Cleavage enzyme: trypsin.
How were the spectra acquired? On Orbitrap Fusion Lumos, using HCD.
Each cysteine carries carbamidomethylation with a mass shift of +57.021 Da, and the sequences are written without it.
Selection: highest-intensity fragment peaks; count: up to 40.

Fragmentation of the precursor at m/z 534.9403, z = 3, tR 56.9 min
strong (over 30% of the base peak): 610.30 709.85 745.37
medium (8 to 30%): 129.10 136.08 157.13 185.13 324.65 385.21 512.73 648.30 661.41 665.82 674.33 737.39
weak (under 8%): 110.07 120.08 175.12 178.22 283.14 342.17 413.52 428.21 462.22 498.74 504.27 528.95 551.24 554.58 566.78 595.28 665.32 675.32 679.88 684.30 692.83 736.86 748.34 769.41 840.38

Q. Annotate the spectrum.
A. 175.12 -> y1; 769.41 -> y5; 385.21 -> y5^2; 566.78 -> y8^2; 610.30 -> y9^2; 674.33 -> y10^2; 709.85 -> y11^2; 745.37 -> y12^2; 185.13 -> b2; 665.32 -> y10-18^2; 665.82 -> y10-17^2; 157.13 -> a2; 120.08 -> F immonium; 136.08 -> Y immonium

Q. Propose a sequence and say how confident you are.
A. LAAQSTFDFYQRR, probability 0.99

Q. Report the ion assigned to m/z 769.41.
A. Peak at m/z 769.41, assigned y5: the last 5 residues (FYQRR), charge 1+.

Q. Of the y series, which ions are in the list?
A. y1, y5, y8, y9, y10, y11 and y12.

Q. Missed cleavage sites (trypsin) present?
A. 1, C-terminal to R12.

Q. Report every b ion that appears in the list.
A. b2.